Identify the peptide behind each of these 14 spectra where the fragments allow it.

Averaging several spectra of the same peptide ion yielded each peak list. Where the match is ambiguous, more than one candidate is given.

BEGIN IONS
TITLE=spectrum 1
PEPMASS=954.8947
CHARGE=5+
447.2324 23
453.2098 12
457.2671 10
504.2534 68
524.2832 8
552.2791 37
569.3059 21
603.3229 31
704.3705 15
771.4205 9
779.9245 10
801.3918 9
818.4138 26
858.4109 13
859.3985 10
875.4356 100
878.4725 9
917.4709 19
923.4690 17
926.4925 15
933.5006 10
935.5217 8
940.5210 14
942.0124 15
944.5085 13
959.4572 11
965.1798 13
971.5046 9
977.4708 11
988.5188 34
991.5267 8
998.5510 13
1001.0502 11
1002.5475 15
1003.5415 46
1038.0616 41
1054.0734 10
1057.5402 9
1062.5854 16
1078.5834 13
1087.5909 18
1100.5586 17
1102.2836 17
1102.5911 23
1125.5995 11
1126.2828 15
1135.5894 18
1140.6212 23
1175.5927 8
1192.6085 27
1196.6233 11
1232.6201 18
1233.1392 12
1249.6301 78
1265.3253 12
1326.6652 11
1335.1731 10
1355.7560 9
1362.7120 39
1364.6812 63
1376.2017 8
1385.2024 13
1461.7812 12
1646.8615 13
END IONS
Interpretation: QVQNVSYGTIVN(deam)VRPVQIQGGDDSN(deam)VIGAIGGAVLGGFLGNTVGGGTGR, 90%
Modified residues: deamidation on N12 and deamidation on N25; Molecular formula: C205H333N61O70; Species: Escherichia coli; Order not fixed by the main ion series: Q1-V5, S6-T9, I10-V16, Q17-V26, G28-I30, G31-A33, G45-R49
Explained peaks:
447.2324,y5
504.2534,y6 +G
603.3229,y7 +V
704.3705,y8 +T
818.4138,y9 +N
875.4356,y10 +G
988.5188,y11 +L
1135.5894,y12 +F
1192.6085,y13 +G
1249.6301,y14 +G
1362.7120,y15 +L
1461.7812,y16 +V
1646.8615,y19 +GGA
944.5085,y22²⁺ +GAI
1001.0502,y23²⁺ +I
1265.3253,y40³⁺
569.3059,b5
977.4708,b9
878.4725,b16²⁺
1175.5927,y13-NH3
453.2098,b4-NH3
552.2791,b5-NH3
801.3918,b7-H2O
858.4109,b8-H2O
859.3985,b8-NH3
959.4572,b9-H2O
933.5006,b17-H2O²⁺
1054.0734,b19-H2O²⁺

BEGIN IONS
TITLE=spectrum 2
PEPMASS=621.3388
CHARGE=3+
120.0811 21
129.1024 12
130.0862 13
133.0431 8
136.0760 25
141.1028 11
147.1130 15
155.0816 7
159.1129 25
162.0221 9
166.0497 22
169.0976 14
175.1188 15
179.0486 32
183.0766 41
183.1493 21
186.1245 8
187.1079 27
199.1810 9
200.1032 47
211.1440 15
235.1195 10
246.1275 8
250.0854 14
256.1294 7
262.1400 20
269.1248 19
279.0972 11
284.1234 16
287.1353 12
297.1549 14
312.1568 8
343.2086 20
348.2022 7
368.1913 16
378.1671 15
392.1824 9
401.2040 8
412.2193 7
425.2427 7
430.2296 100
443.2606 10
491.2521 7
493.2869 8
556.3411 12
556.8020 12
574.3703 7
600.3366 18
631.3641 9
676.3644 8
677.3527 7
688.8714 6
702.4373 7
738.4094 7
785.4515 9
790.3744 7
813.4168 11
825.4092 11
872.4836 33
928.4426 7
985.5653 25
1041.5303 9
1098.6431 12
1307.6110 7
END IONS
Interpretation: PLSPVDLVIDHSVTVDR, 90%
Modified residues: none; Molecular formula: C82H136N22O27; Species: Escherichia coli; Order not fixed by the main ion series: P1-L2, S3-V8, S12-D16
Explained peaks:
175.1188,y1 +R
676.3644,y6
813.4168,y7 +H
928.4426,y8 +D
1041.5303,y9 +I
211.1440,b2 +PL
183.1493,a2

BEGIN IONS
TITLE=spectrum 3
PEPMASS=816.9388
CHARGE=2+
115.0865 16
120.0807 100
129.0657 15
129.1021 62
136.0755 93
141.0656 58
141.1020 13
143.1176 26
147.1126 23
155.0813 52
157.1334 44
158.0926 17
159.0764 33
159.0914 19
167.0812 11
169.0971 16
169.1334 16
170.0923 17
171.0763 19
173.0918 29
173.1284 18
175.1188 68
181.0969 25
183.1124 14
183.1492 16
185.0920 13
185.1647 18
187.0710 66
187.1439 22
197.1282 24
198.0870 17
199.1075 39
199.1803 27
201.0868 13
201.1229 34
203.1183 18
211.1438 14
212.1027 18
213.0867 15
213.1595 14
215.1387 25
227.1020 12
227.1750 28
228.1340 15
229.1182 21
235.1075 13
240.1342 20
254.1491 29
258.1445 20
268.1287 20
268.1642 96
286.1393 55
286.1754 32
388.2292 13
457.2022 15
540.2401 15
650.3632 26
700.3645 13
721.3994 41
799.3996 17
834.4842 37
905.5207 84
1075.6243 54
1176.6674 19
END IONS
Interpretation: PTSGNTGIALAYVAAAR, 99%
Modified residues: none; Molecular formula: C71H117N21O23; Species: Escherichia coli; Order not fixed by the main ion series: P1-T2, G4-N5, G7-I8, Y12-V13
Explained peaks:
175.1188,y1 +R
388.2292,y4 +AAA
650.3632,y6 +YV
721.3994,y7 +A
834.4842,y8 +L
905.5207,y9 +A
1075.6243,y11 +GI
1176.6674,y12 +T
199.1075,b2 +PT
286.1393,b3 +S
457.2022,b5 +GN
799.3996,b9
158.0926,y1-NH3
181.0969,b2-H2O
268.1287,b3-H2O
540.2401,b6-H2O
258.1445,a3
136.0755,imm. Y

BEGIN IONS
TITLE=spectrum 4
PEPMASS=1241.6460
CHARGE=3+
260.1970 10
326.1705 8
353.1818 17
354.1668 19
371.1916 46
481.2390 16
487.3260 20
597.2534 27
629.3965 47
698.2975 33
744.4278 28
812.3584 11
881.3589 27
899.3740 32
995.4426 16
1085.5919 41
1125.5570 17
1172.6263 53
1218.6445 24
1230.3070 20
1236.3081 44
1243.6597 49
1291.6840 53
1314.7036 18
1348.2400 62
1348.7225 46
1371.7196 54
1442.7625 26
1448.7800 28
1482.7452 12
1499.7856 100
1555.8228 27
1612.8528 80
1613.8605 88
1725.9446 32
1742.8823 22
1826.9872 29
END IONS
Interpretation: QLEQDTNSILFIDEIHTIIGAGAASGGQVDAANLIK, 90%
Modified residues: none; Molecular formula: C162H264N44O56; Species: Escherichia coli; Order not fixed by the main ion series: Q1-E3, Q4-H16, G26-V29, N33-L34, I35-K36
Explained peaks:
260.1970,y2 +IK
487.3260,y4 +NL
629.3965,y6 +AA
744.4278,y7 +D
1085.5919,y11
1172.6263,y12 +S
1243.6597,y13 +A
1314.7036,y14 +A
1371.7196,y15 +G
1442.7625,y16 +A
1499.7856,y17 +G
1612.8528,y18 +I
1725.9446,y19 +I
1826.9872,y20 +T
371.1916,b3 +QLE
1482.7452,y17-NH3
353.1818,b3-H2O
354.1668,b3-NH3
481.2390,b4-H2O
597.2534,b5-NH3
698.2975,b6-NH3
899.3740,b8-NH3
1125.5570,b10-NH3
1613.8605,y18 M+1

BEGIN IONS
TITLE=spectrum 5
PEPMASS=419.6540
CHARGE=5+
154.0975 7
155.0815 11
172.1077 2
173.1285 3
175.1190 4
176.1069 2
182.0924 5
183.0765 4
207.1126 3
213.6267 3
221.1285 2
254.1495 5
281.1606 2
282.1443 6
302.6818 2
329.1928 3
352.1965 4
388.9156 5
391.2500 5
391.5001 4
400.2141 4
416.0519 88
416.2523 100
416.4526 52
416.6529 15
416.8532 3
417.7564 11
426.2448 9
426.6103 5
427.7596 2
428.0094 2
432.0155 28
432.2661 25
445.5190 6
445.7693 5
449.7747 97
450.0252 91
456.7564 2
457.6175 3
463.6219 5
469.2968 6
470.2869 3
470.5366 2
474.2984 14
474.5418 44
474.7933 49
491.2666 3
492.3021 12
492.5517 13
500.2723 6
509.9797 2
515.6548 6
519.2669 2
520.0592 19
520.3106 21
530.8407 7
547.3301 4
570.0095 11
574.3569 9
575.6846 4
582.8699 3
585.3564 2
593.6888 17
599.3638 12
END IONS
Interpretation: QAVAYRQISLLLRRPPGR, 90%
Modified residues: none; Molecular formula: C93H160N32O23; Species: Escherichia coli; Order not fixed by the main ion series: Q1-V3, Y5-R6, S9-R14, P16-G17
Explained peaks:
175.1190,y1 +R
329.1928,y3 +PG
426.2448,y4 +P
213.6267,y4²⁺
582.8699,y10²⁺
388.9156,y10³⁺
426.6103,y11³⁺ +I
469.2968,y12³⁺ +Q
575.6846,y14³⁺ +YR
599.3638,y15³⁺ +A
417.7564,y7-NH3²⁺
474.2984,y8-NH3²⁺
530.8407,y9-NH3²⁺
574.3569,y10-NH3²⁺
182.0924,b2-H2O
183.0765,b2-NH3
281.1606,b3-H2O
282.1443,b3-NH3
352.1965,b4-H2O
400.2141,b7-H2O²⁺
456.7564,b8-H2O²⁺
500.2723,b9-H2O²⁺
172.1077,a2
416.0519,precursor-H2O⁵⁺
416.2523,precursor-NH3⁵⁺
519.2669,AYRQ internal
416.4526,precursor-NH3⁵⁺ M+1
416.6529,precursor-NH3⁵⁺ M+2
416.8532,precursor-NH3⁵⁺ M+3

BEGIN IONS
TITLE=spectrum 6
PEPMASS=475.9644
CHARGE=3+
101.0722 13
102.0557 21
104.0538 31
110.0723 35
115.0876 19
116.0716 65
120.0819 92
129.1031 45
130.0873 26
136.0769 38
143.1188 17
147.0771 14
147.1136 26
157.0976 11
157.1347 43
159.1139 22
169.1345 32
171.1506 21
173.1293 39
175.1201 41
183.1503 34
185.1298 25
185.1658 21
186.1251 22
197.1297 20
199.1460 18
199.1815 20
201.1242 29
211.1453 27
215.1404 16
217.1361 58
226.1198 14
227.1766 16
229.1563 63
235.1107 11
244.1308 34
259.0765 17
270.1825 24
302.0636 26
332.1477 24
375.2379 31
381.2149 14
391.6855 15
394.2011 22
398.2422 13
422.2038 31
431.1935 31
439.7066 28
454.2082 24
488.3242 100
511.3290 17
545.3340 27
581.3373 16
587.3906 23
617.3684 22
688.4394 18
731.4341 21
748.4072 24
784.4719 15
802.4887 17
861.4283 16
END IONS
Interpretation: QGVLLLNTVLTVR, 99%
Modified residues: none; Molecular formula: C64H116N18O18; Species: Escherichia coli; Order not fixed by the main ion series: Q1-L4, T11-V12
Explained peaks:
175.1201,y1 +R
375.2379,y3 +TV
488.3242,y4 +L
587.3906,y5 +V
688.4394,y6 +T
802.4887,y7 +N
398.2422,b4
511.3290,b5 +L
784.4719,y7-H2O
381.2149,b4-NH3
101.0722,a1

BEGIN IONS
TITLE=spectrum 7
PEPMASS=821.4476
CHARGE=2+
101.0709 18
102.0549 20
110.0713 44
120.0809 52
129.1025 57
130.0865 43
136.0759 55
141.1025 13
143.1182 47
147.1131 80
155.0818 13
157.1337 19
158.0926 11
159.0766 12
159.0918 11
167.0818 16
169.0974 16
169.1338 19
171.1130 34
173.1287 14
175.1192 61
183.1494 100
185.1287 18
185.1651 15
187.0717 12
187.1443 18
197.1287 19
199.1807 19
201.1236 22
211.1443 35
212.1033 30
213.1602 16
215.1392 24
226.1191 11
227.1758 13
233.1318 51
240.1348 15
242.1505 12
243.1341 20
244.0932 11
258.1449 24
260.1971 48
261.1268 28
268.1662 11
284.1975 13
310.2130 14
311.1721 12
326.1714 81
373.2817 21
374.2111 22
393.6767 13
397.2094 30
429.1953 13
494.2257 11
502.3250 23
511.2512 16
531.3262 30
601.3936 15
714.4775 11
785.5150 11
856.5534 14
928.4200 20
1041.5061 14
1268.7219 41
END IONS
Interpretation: PLDANQM(ox)AALVELLK, 99%
Modified residues: oxidation on M7; Molecular formula: C72H124N18O23S; Species: Escherichia coli; Order not fixed by the main ion series: P1-L2, Q6-M7
Explained peaks:
147.1131,y1 +K
260.1971,y2 +L
373.2817,y3 +L
502.3250,y4 +E
601.3936,y5 +V
714.4775,y6 +L
785.5150,y7 +A
856.5534,y8 +A
211.1443,b2 +PL
326.1714,b3 +D
397.2094,b4 +A
511.2512,b5 +N
928.4200,b9
1041.5061,b10 +L
129.1025,y1-H2O
130.0865,y1-NH3
494.2257,b5-NH3
183.1494,a2
284.1975,ALV internal
101.0709,imm. Q
102.0549,imm. E

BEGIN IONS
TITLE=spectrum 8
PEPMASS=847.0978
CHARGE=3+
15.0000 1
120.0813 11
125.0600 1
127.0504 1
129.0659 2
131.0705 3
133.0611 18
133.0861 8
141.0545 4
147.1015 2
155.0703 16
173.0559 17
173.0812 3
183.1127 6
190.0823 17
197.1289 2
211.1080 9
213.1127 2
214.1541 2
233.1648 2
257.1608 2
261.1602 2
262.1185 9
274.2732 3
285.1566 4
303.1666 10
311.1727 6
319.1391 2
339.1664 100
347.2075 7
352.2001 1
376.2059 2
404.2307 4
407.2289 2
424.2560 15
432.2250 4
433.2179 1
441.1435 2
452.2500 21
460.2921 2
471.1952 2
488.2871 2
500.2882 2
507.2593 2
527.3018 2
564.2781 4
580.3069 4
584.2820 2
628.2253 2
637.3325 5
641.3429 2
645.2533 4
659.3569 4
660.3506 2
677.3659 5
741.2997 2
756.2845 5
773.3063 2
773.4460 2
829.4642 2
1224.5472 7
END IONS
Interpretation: Q(pyro)VQIQGGDDSNVIGAIGGAVLGGFLGN, 90%
Modified residues: cyclisation to pyroglutamate on Q1; Molecular formula: C110H175N31O38; Order not fixed by the main ion series: Q1-V2, G7-V12, I13-V20, G23-F24
Explained peaks:
133.0611,y1 +N
190.0823,y2 +G
303.1666,y3 +L
507.2593,y5 +GF
564.2781,y6 +G
677.3659,y7 +L
211.1080,b2 +Q(pyro)V
339.1664,b3 +Q
452.2500,b4 +I
580.3069,b5 +Q
637.3325,b6 +G
1224.5472,b12
173.0559,y2-NH3
285.1566,y3-H2O
432.2250,y4-H2O
183.1127,a2
311.1727,a3
424.2560,a4
129.0659,GA internal
233.1648,FL-CO internal
261.1602,FL internal
262.1185,GGF internal
120.0813,imm. F

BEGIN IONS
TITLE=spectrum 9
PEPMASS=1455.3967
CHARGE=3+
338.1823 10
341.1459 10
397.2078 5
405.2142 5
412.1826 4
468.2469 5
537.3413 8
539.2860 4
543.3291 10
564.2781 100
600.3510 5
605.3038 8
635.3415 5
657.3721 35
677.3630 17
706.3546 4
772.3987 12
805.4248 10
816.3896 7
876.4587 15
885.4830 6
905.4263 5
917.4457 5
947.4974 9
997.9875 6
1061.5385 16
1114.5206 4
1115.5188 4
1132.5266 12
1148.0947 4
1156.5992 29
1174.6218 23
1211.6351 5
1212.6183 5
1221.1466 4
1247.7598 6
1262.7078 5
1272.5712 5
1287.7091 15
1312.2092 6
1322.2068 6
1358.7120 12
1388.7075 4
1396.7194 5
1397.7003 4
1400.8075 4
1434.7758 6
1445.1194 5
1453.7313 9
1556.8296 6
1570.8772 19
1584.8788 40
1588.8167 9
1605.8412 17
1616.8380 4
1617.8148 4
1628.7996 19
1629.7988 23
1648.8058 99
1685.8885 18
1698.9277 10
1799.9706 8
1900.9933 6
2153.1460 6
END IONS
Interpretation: Q(pyro)YTTVVADTGDIAAMKLYQPQDATTNPSLILNAAQIPEYR, 90%
Modified residues: cyclisation to pyroglutamate on Q1; Molecular formula: C193H303N49O64S; Species: Escherichia coli; Order not fixed by the main ion series: Q1-K16, L17-Q19, P20-T24, P27-S28, P37-E38, Y39-R40
Explained peaks:
338.1823,y2 +YR
564.2781,y4 +PE
677.3630,y5 +I
805.4248,y6 +Q
876.4587,y7 +A
947.4974,y8 +A
1061.5385,y9 +N
1174.6218,y10 +L
1287.7091,y11 +I
1400.8075,y12 +L
1584.8788,y14 +PS
1698.9277,y15 +N
1799.9706,y16 +T
1156.5992,y21²⁺
1358.7120,y24²⁺ +LYQ
1648.8058,b16
1148.0947,y21-NH3²⁺
1211.6351,y22-H2O²⁺
816.3896,b16-NH3²⁺
341.1459,PQD internal
405.2142,LYQ internal
412.1826,PQDA internal
468.2469,QIPE internal

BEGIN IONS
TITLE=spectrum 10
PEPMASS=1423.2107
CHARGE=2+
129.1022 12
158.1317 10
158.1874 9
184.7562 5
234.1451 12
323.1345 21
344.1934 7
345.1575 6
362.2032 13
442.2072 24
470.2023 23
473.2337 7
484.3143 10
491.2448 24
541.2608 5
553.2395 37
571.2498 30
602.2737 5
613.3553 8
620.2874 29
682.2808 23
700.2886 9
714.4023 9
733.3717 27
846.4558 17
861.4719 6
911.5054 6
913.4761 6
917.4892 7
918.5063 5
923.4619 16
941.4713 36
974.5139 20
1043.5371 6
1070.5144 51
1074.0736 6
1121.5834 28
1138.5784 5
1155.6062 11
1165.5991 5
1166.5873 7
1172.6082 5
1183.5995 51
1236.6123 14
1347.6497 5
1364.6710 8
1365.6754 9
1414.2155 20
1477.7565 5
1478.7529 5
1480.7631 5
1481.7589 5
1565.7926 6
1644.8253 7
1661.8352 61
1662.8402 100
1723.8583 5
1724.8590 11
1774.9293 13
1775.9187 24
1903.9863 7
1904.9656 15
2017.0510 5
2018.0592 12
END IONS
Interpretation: Q(pyro)PNFTEKLELPSLQ(deam)DFGALLEEQSK, 99%
Modified residues: cyclisation to pyroglutamate on Q1 and deamidation on Q14; Molecular formula: C128H197N29O44; Species: Escherichia coli; Order not fixed by the main ion series: Q1-N3, K7-L8, P11-S12, S24-K25
Explained peaks:
234.1451,y2 +SK
362.2032,y3 +Q
491.2448,y4 +E
620.2874,y5 +E
733.3717,y6 +L
846.4558,y7 +L
917.4892,y8 +A
974.5139,y9 +G
1121.5834,y10 +F
1236.6123,y11 +D
1478.7529,y13 +LQ(deam)
1775.9187,y16 +LPS
1904.9656,y17 +E
323.1345,b3 +Q(pyro)PN
470.2023,b4 +F
571.2498,b5 +T
700.2886,b6 +E
941.4713,b8 +KL
1070.5144,b9 +E
1183.5995,b10 +L
1480.7631,b13 +PSL
129.1022,y1-H2O
344.1934,y3-H2O
473.2337,y4-H2O
602.2737,y5-H2O
1347.6497,y12-H2O
1644.8253,y15-H2O
553.2395,b5-H2O
682.2808,b6-H2O
923.4619,b8-H2O
1165.5991,b10-H2O
442.2072,a4
913.4761,a8
1155.6062,a10
1414.2155,precursor-H2O²⁺
484.3143,KLEL internal
918.5063,y8 M+1
1166.5873,b10-H2O M+1
1481.7589,b13 M+1

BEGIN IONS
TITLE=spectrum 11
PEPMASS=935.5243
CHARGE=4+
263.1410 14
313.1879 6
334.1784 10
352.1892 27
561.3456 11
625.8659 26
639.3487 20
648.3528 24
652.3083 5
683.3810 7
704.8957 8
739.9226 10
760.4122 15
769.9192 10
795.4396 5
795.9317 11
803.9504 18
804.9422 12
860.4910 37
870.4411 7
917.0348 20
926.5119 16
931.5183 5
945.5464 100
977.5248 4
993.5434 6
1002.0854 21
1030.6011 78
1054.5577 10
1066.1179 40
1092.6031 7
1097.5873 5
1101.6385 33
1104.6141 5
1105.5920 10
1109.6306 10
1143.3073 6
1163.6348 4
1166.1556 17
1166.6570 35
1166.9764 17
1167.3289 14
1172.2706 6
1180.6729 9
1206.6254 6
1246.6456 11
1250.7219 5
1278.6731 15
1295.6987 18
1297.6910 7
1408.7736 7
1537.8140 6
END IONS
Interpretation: QIALALRDEVADLEAAGIGIIQIDEPALREGLPLR, 99%
Modified residues: none; Molecular formula: C165H280N46O52; Species: Escherichia coli; Order not fixed by the main ion series: Q1-I2, L4-V10, P26-R35
Explained peaks:
561.3456,y10²⁺
1250.7219,y11 +E
625.8659,y11²⁺
683.3810,y12²⁺ +D
739.9226,y13²⁺ +I
803.9504,y14²⁺ +Q
860.4910,y15²⁺ +I
917.0348,y16²⁺ +I
945.5464,y17²⁺ +G
1002.0854,y18²⁺ +I
1030.6011,y19²⁺ +G
1066.1179,y20²⁺ +A
1101.6385,y21²⁺ +A
1166.1556,y22²⁺ +E
1166.6570,y33³⁺
313.1879,b3 +QIA
1109.6306,b10
1180.6729,b11 +A
1295.6987,b12 +D
648.3528,b12²⁺
1408.7736,b13 +L
704.8957,b13²⁺
1537.8140,b14 +E
804.9422,b15²⁺ +A
795.4396,y14-NH3²⁺
993.5434,b9-NH3
1092.6031,b10-NH3
1163.6348,b11-NH3
1278.6731,b12-NH3
639.3487,b12-H2O²⁺
760.4122,b14-H2O²⁺
795.9317,b15-H2O²⁺
1166.9764,y33³⁺ M+1
1167.3289,y33³⁺ M+2

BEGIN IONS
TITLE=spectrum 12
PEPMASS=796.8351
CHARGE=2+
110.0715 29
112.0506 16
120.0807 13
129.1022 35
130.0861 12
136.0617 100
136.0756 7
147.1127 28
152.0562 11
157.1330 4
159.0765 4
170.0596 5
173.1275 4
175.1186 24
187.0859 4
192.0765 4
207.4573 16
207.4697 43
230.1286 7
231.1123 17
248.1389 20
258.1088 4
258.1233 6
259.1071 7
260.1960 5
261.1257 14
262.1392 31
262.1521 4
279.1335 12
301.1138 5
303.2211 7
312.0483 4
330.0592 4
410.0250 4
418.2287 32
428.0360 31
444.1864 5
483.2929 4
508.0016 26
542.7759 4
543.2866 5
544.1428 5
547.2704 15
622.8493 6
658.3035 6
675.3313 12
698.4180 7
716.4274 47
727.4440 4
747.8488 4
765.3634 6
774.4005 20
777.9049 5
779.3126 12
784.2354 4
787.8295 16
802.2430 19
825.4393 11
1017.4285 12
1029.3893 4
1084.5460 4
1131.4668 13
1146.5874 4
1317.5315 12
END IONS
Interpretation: QFGENY(ph)VQEGVDK, 99%
Modified residues: phosphorylation on Y6; Molecular formula: C66H98N17O27P; Species: Escherichia coli; Order not fixed by the main ion series: Q1-F2, G3-E4, G10-V11
Explained peaks:
147.1127,y1 +K
262.1392,y2 +D
418.2287,y4 +GV
547.2704,y5 +E
675.3313,y6 +Q
774.4005,y7 +V
1017.4285,y8 +Y(ph)
1131.4668,y9 +N
1317.5315,y11 +GE
129.1022,y1-H2O
130.0861,y1-NH3
658.3035,y6-NH3
258.1233,b2-H2O
259.1071,b2-NH3
444.1864,b4-H2O
802.2430,b6-NH3
248.1389,a2
747.8488,precursor-H3PO4²⁺
787.8295,precursor-H2O²⁺
301.1138,GEN internal
544.1428,GENY(ph) internal
120.0807,imm. F
136.0756,imm. Y

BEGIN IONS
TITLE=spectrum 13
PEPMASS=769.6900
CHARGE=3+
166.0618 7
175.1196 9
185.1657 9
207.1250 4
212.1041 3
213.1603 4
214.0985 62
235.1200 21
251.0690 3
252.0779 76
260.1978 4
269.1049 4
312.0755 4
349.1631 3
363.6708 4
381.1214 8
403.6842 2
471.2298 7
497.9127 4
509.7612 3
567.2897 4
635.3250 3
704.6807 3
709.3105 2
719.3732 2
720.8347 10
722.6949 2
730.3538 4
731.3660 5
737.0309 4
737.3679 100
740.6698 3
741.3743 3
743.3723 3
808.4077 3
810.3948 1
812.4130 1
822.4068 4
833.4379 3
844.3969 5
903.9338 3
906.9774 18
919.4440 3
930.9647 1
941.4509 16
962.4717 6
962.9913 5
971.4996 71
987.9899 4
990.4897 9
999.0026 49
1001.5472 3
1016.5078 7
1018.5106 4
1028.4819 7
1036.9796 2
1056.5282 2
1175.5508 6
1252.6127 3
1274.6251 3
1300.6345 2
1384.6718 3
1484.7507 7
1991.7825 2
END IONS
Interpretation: PHNSLNFVFHGGS(ph)GSTAQEIK, 75%; PHNSLNFVFHGGSGS(ph)TAQEIK, 5%; anything else, 20%
The fragments leave the site open.
Species: Escherichia coli
Explained peaks, taking the likeliest candidate:
260.1978,y2 +IK
833.4379,y8
1036.9796,y19²⁺
235.1200,b2 +PH
349.1631,b3 +N
810.3948,b7
1056.5282,b9 +VF
1016.5078,y11-H3PO4
1300.6345,y13-H3PO4
930.9647,y18-H3PO4²⁺
987.9899,y19-H3PO4²⁺
207.1250,a2
737.0309,precursor-H3PO4³⁺

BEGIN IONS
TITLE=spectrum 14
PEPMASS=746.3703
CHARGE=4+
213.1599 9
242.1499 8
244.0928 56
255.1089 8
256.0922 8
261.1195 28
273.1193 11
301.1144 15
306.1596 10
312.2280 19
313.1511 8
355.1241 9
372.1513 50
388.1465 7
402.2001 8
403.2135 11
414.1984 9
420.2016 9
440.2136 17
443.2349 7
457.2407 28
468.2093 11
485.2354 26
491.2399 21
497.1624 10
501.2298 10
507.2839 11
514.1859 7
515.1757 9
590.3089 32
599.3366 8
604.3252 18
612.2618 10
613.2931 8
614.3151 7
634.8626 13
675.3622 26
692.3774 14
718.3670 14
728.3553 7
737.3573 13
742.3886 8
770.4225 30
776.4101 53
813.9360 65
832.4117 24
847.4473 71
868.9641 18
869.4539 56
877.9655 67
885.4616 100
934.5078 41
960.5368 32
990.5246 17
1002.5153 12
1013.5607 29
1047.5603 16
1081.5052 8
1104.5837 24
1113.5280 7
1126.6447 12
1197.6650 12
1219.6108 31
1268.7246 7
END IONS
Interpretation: REMASGLSMPVGFKNGTDGSLATAINAMR, 90%
Modified residues: none; Molecular formula: C124H208N38O41S3; Species: Escherichia coli; Order not fixed by the main ion series: R1-T17, N26-A27, M28-R29
Explained peaks:
306.1596,y2 +MR
491.2399,y4 +NA
604.3252,y5 +I
675.3622,y6 +A
776.4101,y7 +T
847.4473,y8 +A
960.5368,y9 +L
1047.5603,y10 +S
1104.5837,y11 +G
1219.6108,y12 +D
255.1089,NGT-H2O internal
273.1193,NGT internal
388.1465,NGTD internal

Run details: This sample is of Escherichia coli origin. For these spectra the fragmentation method was HCD.